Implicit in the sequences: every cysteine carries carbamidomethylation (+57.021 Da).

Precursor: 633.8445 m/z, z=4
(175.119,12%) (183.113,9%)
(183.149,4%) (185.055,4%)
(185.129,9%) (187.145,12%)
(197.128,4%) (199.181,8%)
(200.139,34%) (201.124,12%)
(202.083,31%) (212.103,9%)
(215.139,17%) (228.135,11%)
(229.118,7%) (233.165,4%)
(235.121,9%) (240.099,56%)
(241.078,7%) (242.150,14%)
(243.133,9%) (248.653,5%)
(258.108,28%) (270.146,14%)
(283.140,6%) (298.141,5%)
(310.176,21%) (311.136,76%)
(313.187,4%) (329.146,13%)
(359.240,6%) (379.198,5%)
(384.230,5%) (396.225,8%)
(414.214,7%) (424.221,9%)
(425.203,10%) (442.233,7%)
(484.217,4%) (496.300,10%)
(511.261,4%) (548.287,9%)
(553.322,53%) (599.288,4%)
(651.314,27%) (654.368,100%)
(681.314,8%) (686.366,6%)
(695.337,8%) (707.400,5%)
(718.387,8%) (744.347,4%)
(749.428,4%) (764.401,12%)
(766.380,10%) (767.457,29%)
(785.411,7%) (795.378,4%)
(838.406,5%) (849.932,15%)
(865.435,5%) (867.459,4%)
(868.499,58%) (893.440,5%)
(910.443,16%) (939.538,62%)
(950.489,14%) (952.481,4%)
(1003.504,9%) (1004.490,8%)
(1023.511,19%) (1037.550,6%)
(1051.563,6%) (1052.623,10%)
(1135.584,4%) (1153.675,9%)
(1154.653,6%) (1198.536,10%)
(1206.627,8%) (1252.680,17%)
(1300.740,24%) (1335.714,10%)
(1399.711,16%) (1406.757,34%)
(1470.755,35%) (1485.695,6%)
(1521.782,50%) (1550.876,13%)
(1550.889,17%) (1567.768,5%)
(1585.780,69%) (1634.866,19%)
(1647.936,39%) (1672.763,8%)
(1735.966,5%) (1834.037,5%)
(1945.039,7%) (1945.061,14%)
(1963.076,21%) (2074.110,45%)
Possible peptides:
1. EQALQEVSPHLFTIATLTGHAIR: 99%
Modified residues: none
Elemental formula: C113H182N32O34
Error: -0.3 ppm
Share of listed intensity explained: 53%
Backbone bonds with an ion: 18 of 22
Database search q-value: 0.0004
Observed mass: 2531.349 Da
Stretches of unproven order: E1-Q2, V7-S8, H10-L11, A21-I22
Fragment matches: y1 (175.119); internal AL (185.129); internal TI-CO (187.145); internal TI-H2O (197.128); internal EV-CO (201.124); internal TI (215.139); internal EV (229.118); internal PH (235.121); b2-H2O (240.099); internal LQ (242.150); y4(2+) (248.653); b2 (258.108); b3-H2O (311.136); internal QAL (313.187); b3 (329.146); y3 (359.240); y7(2+) (384.230); b4-H2O (424.221); b4-NH3 (425.203); b4 (442.233); y4 (496.300); y5 (553.322); y6 (654.368); b6-H2O (681.314); y7 (767.457); y8 (868.499); y9 (939.538); y19-NH3(2+) (1037.550); y10 (1052.623); y11 (1153.675); y12 (1300.740); y14 (1550.876); y15 (1647.936); y17 (1834.037); y18-H2O (1945.061); y18 (1963.076); y19-NH3 (2074.110)

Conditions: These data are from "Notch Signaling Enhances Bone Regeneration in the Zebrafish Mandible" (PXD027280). The sample was sourced from Danio rerio. Experimental condition: material: regenerating mandible tissue. Proteins were digested with trypsin. Recorded on Q Exactive HF. Where isotope peaks gave a fragment's charge, it was converted to its singly charged m/z.